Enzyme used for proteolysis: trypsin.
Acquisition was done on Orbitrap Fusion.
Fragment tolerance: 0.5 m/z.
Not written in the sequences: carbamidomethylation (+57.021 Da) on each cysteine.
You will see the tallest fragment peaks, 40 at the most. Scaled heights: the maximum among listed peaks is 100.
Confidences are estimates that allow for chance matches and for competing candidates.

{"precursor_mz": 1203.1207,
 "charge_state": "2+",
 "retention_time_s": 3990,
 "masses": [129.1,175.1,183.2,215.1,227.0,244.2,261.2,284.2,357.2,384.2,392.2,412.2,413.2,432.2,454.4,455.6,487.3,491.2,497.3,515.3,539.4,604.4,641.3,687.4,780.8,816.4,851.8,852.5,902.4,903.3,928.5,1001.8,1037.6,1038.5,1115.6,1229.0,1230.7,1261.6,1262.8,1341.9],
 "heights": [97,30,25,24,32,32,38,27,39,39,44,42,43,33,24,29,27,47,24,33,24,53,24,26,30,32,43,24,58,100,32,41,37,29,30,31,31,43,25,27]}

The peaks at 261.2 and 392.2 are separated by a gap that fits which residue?
Gap 131.0: methionine (M), residue mass 131.0.

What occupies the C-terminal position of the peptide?
Lysine [K].

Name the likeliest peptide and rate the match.
- KDGTITAGSASQISDGAAAVIVMNK [99%]

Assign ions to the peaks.
129.1 y1-H2O; 902.4 b10; 604.4 y5; 491.2 y4; 392.2 y3; 384.2 b4-H2O; 261.2 y2; 515.3 b5; 244.2 b2; 1230.7 b13; 487.3 a5; 284.2 b3-NH3; 687.4 b7; 497.3 b5-H2O

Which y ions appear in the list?
y2, y3, y4 and y5.

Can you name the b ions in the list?
b2, b5, b7, b10 and b13.

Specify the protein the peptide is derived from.
Probable acetyl-CoA acetyltransferase (MSMEG_4920, A0R1Y7), residues 234 to 258.